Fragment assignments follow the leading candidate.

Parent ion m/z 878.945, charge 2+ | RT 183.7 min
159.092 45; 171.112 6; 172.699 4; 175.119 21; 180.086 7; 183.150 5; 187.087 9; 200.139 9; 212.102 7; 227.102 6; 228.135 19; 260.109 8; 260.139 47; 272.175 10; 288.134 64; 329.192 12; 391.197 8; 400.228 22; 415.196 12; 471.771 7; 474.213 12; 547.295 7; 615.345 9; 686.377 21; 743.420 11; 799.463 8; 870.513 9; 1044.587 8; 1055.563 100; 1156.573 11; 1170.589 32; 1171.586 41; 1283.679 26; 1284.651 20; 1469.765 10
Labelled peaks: 175.119 (y1 +R), 329.192 (y3 +PG), 400.228 (y4 +A), 547.295 (y5 +F), 743.420 (y7 +PV), 1055.563 (y10 +PTN), 1170.589 (y11 +D), 1283.679 (y12 +L), 1469.765 (y13 +W), 288.134 (b2 +TW), 474.213 (b3 +W), 260.139 (a2), 212.102 (NP internal), 415.196 (WLD internal), 159.092 (imm. W), 1171.586 (y11 isotope)
Leading candidate: TWWLDPTNPVFAPGR
ID confidence: near certain
PTMs: none | Matched intensity: 72% | Cleavages seen: 9 of 14 | Organism: Pseudomonas aeruginosa

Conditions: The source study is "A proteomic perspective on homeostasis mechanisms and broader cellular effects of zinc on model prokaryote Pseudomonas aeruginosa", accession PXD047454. This sample is of Pseudomonas aeruginosa PAO1 origin. Recorded for this sample: material: cells; medium: M9 minimal medium; time: 16 h (mid-log phase). Digestion protease: trypsin. MS instrument: Q Exactive.